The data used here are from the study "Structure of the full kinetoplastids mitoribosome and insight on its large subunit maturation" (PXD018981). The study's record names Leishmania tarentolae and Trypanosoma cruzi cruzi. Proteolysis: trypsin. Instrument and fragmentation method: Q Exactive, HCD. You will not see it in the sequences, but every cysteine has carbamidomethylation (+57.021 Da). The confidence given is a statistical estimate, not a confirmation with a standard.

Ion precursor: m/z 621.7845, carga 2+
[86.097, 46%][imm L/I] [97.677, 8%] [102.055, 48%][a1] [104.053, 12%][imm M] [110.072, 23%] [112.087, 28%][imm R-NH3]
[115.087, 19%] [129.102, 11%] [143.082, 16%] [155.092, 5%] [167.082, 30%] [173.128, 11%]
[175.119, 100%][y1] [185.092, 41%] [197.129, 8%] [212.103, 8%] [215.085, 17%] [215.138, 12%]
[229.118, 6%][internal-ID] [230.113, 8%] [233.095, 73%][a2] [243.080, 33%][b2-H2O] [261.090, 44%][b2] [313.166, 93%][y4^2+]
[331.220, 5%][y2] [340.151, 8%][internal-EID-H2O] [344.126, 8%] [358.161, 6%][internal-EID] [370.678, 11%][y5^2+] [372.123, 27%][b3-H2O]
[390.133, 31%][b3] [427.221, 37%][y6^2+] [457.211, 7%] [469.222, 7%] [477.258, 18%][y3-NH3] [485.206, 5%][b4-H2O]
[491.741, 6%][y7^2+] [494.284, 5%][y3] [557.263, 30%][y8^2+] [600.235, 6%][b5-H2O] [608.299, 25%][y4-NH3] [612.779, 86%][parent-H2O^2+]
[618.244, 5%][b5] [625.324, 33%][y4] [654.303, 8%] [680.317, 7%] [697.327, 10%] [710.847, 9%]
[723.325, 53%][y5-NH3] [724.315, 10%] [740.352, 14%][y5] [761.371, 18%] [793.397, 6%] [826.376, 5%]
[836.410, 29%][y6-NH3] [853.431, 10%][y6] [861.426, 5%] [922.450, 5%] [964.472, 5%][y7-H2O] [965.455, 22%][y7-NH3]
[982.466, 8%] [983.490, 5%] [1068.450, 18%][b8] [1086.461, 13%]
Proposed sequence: EMEIDMYRR
ID confidence: confident
Mods: none; Molecular formula: C51H83N15O17S2; Precursor mass error: +0.9 ppm; Bond coverage: 8 of 8; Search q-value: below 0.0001; From protein: Pentacotripeptide-repeat region of PRORP domain-containing protein (LtaPh_2017200, A0A640KET7); Observed mass: 1241.554 Da; Residues the ladder does not order: none